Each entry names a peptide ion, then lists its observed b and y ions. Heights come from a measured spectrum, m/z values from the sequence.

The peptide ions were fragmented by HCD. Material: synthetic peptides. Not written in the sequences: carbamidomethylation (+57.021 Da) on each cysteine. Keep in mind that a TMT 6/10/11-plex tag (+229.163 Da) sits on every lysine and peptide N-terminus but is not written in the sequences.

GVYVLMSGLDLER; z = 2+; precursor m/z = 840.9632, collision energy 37
175.1190,"75" y1
287.1917,"42" b1
304.1616,"7" y2
386.2601,"57" b2
417.2456,"100" y3
532.2725,"7" y4
549.3234,"69" b3
645.3566,"3" y5
648.3918,"70" b4
702.3781,"10" y6
761.4759,"65" b5
789.4101,"16" y7
892.5164,"25" b6
920.4506,"22" y8
979.5484,"10" b7
1033.5347,"28" y9
1036.5698,"14" b8
1132.6030,"18" y10
1149.6539,"5" b9
1264.6809,"27" b10
1295.6664,"29" y11
1377.7649,"3" b11
1394.7349,"7" y12
1506.8075,"8" b12

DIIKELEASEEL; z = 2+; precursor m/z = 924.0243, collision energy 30
132.1019,"5" y1
261.1445,"5" y2
345.1971,"44" b1
390.1871,"2" y3
458.2812,"21" b2
477.2191,"2" y4
548.2562,"2" y5
571.3653,"16" b3
585.8785,"39" b6++
650.3998,"100" b7++
677.2988,"1" y6
685.9184,"69" b8++
729.4344,"44" b9++
793.9557,"67" b10++
858.4770,"76" b11++
928.6232,"3" b4
1057.6658,"4" b5
1170.7499,"3" b6
1276.6833,"3" y9
1299.7925,"3" b7

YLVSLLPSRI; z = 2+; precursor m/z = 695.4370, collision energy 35
132.1019,"1" y1
288.2030,"5" y2
375.2350,"2" y3
393.2336,"100" b1
472.2878,"43" y4
506.3176,"75" b2
585.3719,"18" y5
605.3860,"49" b3
629.8896,"51" b9++
692.4180,"62" b4
698.4559,"13" y6
785.4880,"47" y7
805.5021,"66" b5
884.5564,"46" y8
918.5862,"61" b6
997.6404,"44" y9
1102.6710,"2" b8

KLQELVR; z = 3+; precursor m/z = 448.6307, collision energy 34
175.1190,"62" y1
294.2177,"15" b1++
350.7597,"13" b2++
387.2714,"13" y3
414.7890,"23" b3++
479.3103,"100" b4++
516.3140,"5" y4
535.8524,"79" b5++
585.3865,"36" b6++
644.3726,"5" y5
757.4567,"5" y6

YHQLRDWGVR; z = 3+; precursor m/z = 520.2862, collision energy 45
175.1190,"100" y1
265.6499,"11" b2++
329.6791,"17" b3++
331.2088,"18" y3
386.2212,"3" b4++
393.2336,"59" b1
451.2538,"2" y7++
464.2717,"4" b5++
515.2831,"3" y8++
517.2881,"89" y4
521.7852,"20" b6++
530.2924,"49" b2
583.8125,"5" y9++
614.8249,"2" b7++
632.3151,"17" y5
643.3356,"7" b8++
658.3510,"14" b3
692.8698,"2" b9++
1042.5631,"2" b6
1228.6425,"1" b7

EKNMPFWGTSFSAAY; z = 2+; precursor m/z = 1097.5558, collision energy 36
182.0812,"21" y1
253.1183,"17" y2
324.1554,"2" y3
359.2128,"15" b1
411.1874,"2" y4
696.3809,"71" b7++
716.4707,"17" b2
724.8917,"100" b8++
775.4155,"68" b9++
818.9315,"52" b10++
830.5136,"62" b3
892.4658,"14" b11++
918.4531,"5" y14++
935.9818,"18" b12++
961.5541,"58" b4
971.5003,"3" b13++
1058.6069,"5" b5
1205.6753,"24" b6
1391.7546,"6" b7
1448.7761,"5" b8

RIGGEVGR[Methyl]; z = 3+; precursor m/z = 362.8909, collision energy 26
173.1159,"11" y3++
189.1346,"48" y1
193.6393,"25" b1++
246.1561,"65" y2
266.1479,"8" y5++
307.2028,"8" b4++
345.2245,"100" y3
371.7241,"40" b5++
421.2583,"17" b6++
449.7690,"35" b7++
474.2671,"36" y4
531.2885,"27" y5
588.3100,"43" y6
701.3940,"8" y7

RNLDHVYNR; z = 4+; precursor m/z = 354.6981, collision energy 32
175.1190,"21" y1
193.6393,"2" b1++
250.6608,"3" b2++
289.1619,"13" y2
307.2028,"2" b3++
364.7163,"100" b4++
433.2457,"15" b5++
452.2252,"43" y3
482.7799,"1" b6++
500.3142,"1" b2
551.2936,"11" y4
728.4252,"6" b4

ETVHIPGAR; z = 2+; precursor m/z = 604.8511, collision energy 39
175.1190,"39" y1
246.1561,"3" y2
303.1775,"2" y3
325.6903,"2" y6++
348.6975,"25" b4++
359.2128,"30" b1
400.2303,"64" y4
405.2396,"7" b5++
453.7660,"2" b6++
460.2605,"35" b2
482.2767,"4" b7++
513.3143,"15" y5
517.7952,"3" b8++
559.3289,"57" b3
650.3733,"25" y6
696.3878,"100" b4
749.4417,"11" y7
809.4719,"34" b5
850.4894,"28" y8
963.5461,"2" b7

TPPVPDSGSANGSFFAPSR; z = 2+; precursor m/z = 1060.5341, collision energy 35
175.1190,"23" y1
331.2179,"74" b1
359.2037,"23" y3
430.2408,"12" y4
577.3093,"8" y5
624.3918,"23" b4
724.3777,"5" y6
748.8419,"10" y15++
811.4097,"4" y7
836.4716,"6" b6
868.4312,"13" y8
895.4288,"64" y18++
980.5250,"3" b8
982.4741,"9" y9
1053.5112,"8" y10
1140.5432,"6" y11
1197.5647,"12" y12
1284.5967,"88" y13
1399.6237,"9" y14
1496.6764,"100" y15
1595.7449,"8" y16
1692.7976,"19" y17
1789.8503,"46" y18
1945.9493,"3" b18